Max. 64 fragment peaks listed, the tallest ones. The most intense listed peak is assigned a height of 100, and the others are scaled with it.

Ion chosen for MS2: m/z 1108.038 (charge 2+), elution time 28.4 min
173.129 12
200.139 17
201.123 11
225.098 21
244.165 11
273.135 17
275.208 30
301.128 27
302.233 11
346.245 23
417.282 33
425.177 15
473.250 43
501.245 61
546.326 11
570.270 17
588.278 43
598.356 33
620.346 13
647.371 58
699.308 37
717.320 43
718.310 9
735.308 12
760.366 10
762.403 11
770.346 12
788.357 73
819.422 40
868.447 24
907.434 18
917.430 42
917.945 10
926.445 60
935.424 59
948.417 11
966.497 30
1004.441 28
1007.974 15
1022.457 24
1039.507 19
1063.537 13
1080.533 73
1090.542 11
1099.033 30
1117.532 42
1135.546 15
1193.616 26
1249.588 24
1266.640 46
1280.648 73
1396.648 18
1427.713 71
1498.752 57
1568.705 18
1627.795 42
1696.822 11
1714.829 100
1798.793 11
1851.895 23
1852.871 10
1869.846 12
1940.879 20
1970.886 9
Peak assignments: 275.208 y2, 346.245 y3, 417.282 y4, 546.326 y5, 647.371 y6, 762.403 y7, 819.422 y8, 966.497 y9, 1080.533 y10, 1193.616 y11, 1280.648 y12, 1427.713 y13, 1498.752 y14, 1627.795 y15, 1714.829 y16, 1851.895 y17, 926.445 y17++, 1007.974 y18++, 201.123 b2, 501.245 b4, 588.278 b5, 717.320 b6, 788.357 b7, 935.424 b8, 1022.457 b9, 1135.546 b10, 1249.588 b11, 1396.648 b12, 1568.705 b14, 1798.793 b16, 1869.846 b17, 1940.879 b18, 1696.822 y16-H2O, 570.270 b5-H2O, 699.308 b6-H2O, 770.346 b7-H2O, 1004.441 b9-H2O, 1117.532 b10-H2O, 173.129 a2, 473.250 a4, 760.366 a7, 907.434 a8, 1099.033 parent-H2O++, 200.139 int. AK, 225.098 int. HS, 273.135 int. YH-CO, 301.128 int. YH, 425.177 int. HSEA
Likeliest peptide: SLYHSEAFSINFGDTEAAKK, 99%
Modifications: none
Formula: C99H147N25O33
Backbone bonds with an ion: 17 of 19
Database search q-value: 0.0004
Order not fixed by the main ion series: S1-L2

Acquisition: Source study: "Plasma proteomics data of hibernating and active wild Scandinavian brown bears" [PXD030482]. The sample under study is from Ursus arctos arctos. Experimental condition: material: blood plasma (EDTA); extract: 50K MWCO filter permeate. enzyme=trypsin. Fragmentation was carried out by HCD, with Q Exactive HF as the instrument.